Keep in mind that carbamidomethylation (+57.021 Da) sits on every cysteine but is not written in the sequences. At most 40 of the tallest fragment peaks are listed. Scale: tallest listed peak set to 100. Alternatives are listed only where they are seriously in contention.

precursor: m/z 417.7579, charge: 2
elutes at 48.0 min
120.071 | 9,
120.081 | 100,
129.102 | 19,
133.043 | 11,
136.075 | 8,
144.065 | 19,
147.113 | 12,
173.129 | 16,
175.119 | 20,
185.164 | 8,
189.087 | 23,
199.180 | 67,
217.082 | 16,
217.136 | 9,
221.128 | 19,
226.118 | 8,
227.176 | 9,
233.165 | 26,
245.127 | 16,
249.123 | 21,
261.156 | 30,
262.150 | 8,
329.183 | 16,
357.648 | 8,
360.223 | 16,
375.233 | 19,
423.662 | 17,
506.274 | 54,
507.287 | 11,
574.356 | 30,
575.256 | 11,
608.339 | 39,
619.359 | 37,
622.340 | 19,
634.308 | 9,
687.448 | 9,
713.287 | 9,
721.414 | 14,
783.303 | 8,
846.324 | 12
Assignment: LITFVNK (99%)
Mods: none
Formula: C40H67N9O10
Theoretical neutral mass: 833.5011 Da
Matched intensity: 48%
Bond coverage: 6 of 6
Neutral mass: 833.501 Da
Specificity: one end was not made by the enzyme
Order not fixed by the main ion series: none
Marked peaks: 120.081 is imm. F | 129.102 is y1-18 | 147.113 is y1 | 199.180 is a2 | 221.128 is int TF-28 | 227.176 is b2 | 249.123 is int TF | 261.156 is y2 | 360.223 is y3 | 507.287 is y4 | 574.356 is b5 | 608.339 is y5 | 721.414 is y6

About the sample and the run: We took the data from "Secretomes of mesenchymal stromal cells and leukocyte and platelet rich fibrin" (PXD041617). The biological source of the sample is Homo sapiens. The sample: material: L-PRF conditioned medium; extract: conditioned medium, 3 kDa ultrafiltration. Proteins were proteolysed with trypsin. Instrument: LTQ Orbitrap Elite (fragmentation by HCD).